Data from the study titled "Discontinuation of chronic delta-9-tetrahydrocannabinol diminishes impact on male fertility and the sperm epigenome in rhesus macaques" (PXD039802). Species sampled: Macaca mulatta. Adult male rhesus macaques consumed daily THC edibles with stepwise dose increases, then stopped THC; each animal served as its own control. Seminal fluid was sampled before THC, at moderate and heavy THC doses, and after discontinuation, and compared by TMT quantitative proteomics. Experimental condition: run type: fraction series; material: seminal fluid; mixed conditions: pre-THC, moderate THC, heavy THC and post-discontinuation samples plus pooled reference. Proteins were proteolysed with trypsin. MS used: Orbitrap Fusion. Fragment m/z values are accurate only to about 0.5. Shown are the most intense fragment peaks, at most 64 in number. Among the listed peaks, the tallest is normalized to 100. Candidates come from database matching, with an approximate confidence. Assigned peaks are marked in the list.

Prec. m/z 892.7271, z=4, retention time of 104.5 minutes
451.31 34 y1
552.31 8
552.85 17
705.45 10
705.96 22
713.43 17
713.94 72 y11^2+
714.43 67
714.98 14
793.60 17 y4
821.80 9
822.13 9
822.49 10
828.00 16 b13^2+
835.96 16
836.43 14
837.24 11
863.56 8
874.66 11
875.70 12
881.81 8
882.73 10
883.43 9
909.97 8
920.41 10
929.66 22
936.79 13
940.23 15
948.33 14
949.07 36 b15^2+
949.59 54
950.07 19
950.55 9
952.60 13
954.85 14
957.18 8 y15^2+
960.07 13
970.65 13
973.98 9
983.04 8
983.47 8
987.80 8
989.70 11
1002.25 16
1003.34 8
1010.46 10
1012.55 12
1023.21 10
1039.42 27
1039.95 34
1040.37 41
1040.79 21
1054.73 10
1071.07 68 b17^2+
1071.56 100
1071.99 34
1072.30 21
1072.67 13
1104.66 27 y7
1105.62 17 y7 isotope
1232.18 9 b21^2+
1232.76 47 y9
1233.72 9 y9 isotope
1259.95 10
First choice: [TMTpro]-AC[Carbamidomethyl]PSHQPDISSGLELPFPPGAPTLDNIK[TMTpro] at M+1, probability 80%; none of these, probability 20%
Precursor neutral mass: 3566.879 Da (M+1 peak)